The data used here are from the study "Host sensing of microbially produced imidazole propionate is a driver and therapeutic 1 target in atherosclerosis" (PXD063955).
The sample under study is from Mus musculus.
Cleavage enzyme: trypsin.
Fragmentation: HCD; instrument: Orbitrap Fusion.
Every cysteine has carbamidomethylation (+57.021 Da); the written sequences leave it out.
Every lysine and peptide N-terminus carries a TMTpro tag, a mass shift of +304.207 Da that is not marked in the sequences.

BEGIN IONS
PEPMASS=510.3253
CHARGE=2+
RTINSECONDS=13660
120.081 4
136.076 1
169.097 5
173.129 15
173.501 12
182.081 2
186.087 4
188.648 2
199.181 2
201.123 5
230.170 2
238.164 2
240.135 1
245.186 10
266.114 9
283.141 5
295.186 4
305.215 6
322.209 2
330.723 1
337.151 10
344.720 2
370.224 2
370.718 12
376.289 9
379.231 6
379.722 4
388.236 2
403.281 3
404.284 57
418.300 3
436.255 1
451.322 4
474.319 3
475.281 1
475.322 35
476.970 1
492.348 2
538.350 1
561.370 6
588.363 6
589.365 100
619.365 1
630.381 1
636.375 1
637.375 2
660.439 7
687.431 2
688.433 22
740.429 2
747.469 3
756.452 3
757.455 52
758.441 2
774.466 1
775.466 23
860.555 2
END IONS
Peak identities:
245.186: y2 +LL
404.284: b1 +V
475.322: b2 +A
589.365: b3 +N
688.433: b4 +V
775.466: b5 +S
757.455: b5-H2O
758.441: b5-NH3
376.289: a1
561.370: a3
660.439: a4
747.469: a5
173.129: int(SL-CO)
186.087: int(AN)
201.123: int(SL)
305.215: cleaved tag
Call: VANVSLL (high)
Bonds covered: 5 of 6
Source protein: Small ribosomal subunit protein uS12 (Rps23, P62267)
Protein positions: 125-131
Precursor neutral mass: 1018.636 Da
Cleavage: one end was not made by the enzyme
Order not fixed by the main ion series: none